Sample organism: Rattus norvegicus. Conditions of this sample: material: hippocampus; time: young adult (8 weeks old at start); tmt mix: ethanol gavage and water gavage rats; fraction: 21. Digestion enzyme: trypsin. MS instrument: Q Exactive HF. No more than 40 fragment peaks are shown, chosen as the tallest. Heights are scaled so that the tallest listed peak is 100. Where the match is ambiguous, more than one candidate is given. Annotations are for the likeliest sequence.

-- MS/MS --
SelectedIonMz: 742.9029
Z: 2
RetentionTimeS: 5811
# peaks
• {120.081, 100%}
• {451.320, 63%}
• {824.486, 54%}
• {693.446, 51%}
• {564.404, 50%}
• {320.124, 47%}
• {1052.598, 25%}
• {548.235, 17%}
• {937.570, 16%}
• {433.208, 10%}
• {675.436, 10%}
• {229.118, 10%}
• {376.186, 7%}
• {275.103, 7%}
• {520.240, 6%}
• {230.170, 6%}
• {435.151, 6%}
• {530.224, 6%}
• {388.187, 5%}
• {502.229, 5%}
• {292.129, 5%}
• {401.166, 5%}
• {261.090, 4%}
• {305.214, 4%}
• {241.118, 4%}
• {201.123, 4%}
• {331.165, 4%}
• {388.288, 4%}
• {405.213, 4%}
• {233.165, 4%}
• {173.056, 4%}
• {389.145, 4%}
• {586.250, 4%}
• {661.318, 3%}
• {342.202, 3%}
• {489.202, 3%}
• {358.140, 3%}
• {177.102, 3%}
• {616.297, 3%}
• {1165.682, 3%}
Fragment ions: y1 +K[TMTpro] 451.320, y2 +L 564.404, y3 +E 693.446, y4 +M 824.486, y5 +L 937.570, y6 +D 1052.598, y7 +I 1165.682, b2 +DG 173.056, b3 +F 320.124, b4 +I 433.208, b5 +D 548.235, b6 +L 661.318, y3-H2O 675.436, b5-H2O 530.224, a3 292.129, a4 405.213, a5 520.240, internal ID-CO 201.123, internal ID 229.118, internal ME 261.090, internal IDL 342.202, internal FID 376.186, internal DLME 489.202, imm(F) 120.081, whole tag 305.214
Best match: DGFIDLMELK[TMTpro]
Estimated confidence: secure, 99%
Other possibilities: none found
Mods: a TMTpro tag on K10
Formula: C61[13C]7H110N12[15N]2O20S
Calculated mass: 1483.7917 Da
Mass error: -0.3 ppm
Intensity explained: 89%
Backbone bonds with an ion: 8 of 9
Residues whose order the peaks leave open: D1-G2